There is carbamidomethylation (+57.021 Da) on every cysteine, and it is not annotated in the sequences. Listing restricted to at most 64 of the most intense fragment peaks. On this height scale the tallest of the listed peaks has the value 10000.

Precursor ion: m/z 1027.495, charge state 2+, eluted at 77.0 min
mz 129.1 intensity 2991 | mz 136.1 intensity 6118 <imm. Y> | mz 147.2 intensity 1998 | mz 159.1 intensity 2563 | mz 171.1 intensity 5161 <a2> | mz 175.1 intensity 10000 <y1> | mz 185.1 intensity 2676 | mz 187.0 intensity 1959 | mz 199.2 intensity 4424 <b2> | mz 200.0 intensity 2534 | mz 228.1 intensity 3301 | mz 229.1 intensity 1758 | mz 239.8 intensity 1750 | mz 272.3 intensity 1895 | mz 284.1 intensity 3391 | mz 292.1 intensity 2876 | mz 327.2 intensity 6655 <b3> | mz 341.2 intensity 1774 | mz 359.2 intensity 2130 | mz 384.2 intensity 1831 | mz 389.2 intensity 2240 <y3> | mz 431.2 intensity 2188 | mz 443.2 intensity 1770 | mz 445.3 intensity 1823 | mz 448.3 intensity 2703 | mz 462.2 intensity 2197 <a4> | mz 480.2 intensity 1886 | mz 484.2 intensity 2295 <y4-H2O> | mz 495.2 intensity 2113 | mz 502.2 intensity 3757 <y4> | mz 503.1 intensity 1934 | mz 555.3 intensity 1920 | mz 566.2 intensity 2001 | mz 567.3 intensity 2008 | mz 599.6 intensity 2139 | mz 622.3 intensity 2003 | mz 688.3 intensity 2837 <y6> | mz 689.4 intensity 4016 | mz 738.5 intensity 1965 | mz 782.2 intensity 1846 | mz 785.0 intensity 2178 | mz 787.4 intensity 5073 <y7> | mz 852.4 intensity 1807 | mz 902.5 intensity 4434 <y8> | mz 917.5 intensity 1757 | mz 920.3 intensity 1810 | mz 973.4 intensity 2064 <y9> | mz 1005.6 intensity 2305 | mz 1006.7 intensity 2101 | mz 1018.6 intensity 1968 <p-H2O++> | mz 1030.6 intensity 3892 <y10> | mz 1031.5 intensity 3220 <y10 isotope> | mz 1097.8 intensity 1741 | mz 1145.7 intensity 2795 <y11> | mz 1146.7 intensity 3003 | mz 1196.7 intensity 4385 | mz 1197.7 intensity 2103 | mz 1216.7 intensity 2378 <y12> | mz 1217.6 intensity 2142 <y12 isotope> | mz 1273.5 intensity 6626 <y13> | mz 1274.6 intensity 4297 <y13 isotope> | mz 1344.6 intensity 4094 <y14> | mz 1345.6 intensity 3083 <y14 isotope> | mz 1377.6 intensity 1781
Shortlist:
#1 VVQYGYAGADGADVADIVDR (99%)
Modified residues: none | Share of listed intensity explained: 50% | Observed mass: 2052.975 Da

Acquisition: The sample derives from Mycolicibacterium smegmatis. Sample details: material: whole cells; medium: Middlebrook 7H9; time: mid-exponential phase (OD600 0.8); genotype: wild type. Digestion enzyme: trypsin. Acquired on Orbitrap Fusion. Fragment m/z values are accurate only to about 0.5.